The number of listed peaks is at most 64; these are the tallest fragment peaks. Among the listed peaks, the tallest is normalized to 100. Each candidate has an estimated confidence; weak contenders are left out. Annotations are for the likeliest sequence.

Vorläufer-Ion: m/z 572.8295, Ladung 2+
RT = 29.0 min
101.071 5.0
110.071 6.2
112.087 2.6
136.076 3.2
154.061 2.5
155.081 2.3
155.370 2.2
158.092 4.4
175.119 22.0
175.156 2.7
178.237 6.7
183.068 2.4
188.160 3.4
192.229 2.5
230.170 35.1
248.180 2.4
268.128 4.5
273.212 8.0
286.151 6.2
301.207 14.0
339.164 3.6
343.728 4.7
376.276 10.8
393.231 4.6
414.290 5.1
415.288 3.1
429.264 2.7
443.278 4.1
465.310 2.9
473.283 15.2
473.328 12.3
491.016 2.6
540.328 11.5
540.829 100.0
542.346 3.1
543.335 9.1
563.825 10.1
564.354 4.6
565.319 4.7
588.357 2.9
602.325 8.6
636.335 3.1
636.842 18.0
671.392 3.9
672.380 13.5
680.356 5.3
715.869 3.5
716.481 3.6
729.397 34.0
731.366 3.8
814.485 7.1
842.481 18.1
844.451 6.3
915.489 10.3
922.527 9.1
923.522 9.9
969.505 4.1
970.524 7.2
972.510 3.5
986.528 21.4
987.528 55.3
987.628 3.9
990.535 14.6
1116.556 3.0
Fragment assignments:
175.119,y1 +R
473.283,y4 +GIQ
602.325,y5 +E
731.366,y6 +E
844.451,y7 +I
301.207,b1 +[+229.1629]-A
414.290,b2 +I
543.335,b3 +E
672.380,b4 +E
729.397,b5 +G
842.481,b6 +I
158.092,y1-NH3
286.151,y2-NH3
273.212,a1
814.485,a6
563.825,prec-H2O^2
101.071,immonium Q
112.087,immonium R-NH3
230.170,cleaved tag
Hits:
1) [+229.1629]-AIEEGIQR - near certain
Modified residues: a TMT 6/10/11-plex tag on the N-terminus | Elemental formula: C46[13C]4H86N13[15N]O16 | Calculated mass: 1143.6451 Da | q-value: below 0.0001 | Species: Felis catus | Precursor neutral mass: 1143.644 Da

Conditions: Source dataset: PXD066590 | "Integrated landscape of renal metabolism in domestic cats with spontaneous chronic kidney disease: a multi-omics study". The sample derives from Felis catus. The study profiles metabolic reprogramming in the kidneys of domestic cats with spontaneous chronic kidney disease, comparing healthy controls, early-stage (IRIS 1/2) and late-stage (IRIS 3/4) CKD. Renal cortex and medulla proteomes were measured with TMT 6-plex multiplexing, with pooled reference channels in every set, alongside serum metabolomics and tissue RNA-seq. Recorded for this sample: material: kidney cortex. The proteins were cleaved with trypsin. The peptides were measured on Orbitrap Fusion Lumos.